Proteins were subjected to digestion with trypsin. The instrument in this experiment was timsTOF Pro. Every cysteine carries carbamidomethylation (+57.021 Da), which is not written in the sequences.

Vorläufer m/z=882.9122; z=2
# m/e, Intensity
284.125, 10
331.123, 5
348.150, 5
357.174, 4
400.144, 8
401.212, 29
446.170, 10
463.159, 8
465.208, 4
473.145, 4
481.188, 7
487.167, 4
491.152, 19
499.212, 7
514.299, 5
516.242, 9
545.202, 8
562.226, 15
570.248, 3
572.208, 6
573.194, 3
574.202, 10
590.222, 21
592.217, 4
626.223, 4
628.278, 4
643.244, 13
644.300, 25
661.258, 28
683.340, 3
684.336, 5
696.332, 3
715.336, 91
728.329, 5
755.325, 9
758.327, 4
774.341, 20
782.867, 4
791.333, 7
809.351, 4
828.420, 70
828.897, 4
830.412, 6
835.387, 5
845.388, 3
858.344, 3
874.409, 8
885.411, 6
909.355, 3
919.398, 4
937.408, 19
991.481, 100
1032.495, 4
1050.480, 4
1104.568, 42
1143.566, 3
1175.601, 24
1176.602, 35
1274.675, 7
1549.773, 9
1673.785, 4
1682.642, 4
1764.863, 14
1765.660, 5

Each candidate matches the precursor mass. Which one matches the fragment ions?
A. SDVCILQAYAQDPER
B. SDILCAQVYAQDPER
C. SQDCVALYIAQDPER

C, that is, SQDCVALYIAQDPER.

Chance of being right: 0.99
Matched peaks: 401.212 y3+, 516.242 y4+, 644.300 y5+, 715.336 y6+, 828.420 y7+, 991.481 y8+, 1104.568 y9+, 1175.601 y10+, 1274.675 y11+, 331.123 b3+, 491.152 b4+, 590.222 b5+, 661.258 b6+, 774.341 b7+, 937.408 b8+, 1050.480 b9+, 499.212 y4-NH3+, 473.145 b4-H2O+, 572.208 b5-H2O+, 573.194 b5-NH3+, 643.244 b6-H2O+, 919.398 b8-H2O+, 463.159 a4+, 562.226 a5+, 874.409 precursor-NH3++, 446.170 DCVA internal, 1176.602 y10+ iso1